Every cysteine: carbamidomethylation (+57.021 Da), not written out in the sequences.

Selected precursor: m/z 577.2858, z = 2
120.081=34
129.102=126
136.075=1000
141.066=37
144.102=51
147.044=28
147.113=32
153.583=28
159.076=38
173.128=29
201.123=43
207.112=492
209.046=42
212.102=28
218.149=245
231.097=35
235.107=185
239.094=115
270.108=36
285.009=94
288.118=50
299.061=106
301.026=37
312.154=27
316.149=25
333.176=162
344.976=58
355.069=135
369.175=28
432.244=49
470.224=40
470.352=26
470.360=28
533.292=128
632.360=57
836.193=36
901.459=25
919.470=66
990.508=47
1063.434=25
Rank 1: unidentified
Precursor neutral mass: 1152.557 Da

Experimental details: The study covers Candidatus Kuenenia stuttgartensis and Candidatus Brocadia sapporoensis. Sample details: material: enrichment culture biomass. The protease used was trypsin. Instrument: Q Exactive (fragmentation by HCD).